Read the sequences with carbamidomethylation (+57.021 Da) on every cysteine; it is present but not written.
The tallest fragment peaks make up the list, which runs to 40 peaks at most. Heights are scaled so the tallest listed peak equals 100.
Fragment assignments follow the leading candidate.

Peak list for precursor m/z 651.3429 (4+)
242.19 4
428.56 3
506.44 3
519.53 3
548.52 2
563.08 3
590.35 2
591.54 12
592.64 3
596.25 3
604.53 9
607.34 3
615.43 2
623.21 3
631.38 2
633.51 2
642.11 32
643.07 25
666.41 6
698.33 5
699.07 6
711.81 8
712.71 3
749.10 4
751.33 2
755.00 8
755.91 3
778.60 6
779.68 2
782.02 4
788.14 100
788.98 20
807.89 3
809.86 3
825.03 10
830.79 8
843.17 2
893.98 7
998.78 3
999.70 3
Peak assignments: 506.44 y8(2+), 591.54 y10(2+) +GI, 642.11 y11(2+) +T, 698.33 y12(2+) +I, 778.60 y13(2+) +C, 843.17 y14(2+) +E, 998.78 y17(2+) +PIT, 755.00 y19(3+) +EH, 830.79 y21(3+) +QV, 242.19 b2 +LQ, 607.34 b5 +VEH, 604.53 b10(2+), 711.81 b12(2+) or y18(3+), 788.14 y20(3+) or b14-17(2+)
Assignment: LQVEHPITECITGIDIVHQMIR - confident, 99%
Modifications: only the fixed ones; Molecular formula: C113H188N32O34S2; Calculated monoisotopic mass: 2601.3407 Da; Matched intensity: 61%; Cleavages seen: 10 of 21; Measured neutral mass: 2601.342 Da

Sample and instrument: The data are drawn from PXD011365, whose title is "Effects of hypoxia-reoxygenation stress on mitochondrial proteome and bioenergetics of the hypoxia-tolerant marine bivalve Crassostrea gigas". The origin of the sample is Magallana gigas. Recorded for this sample: material: gill mitochondria; extract: phosphoprotein-enriched mitochondrial proteins. Proteins were proteolysed with trypsin. MS2 resolution: low (0.5 m/z tolerance).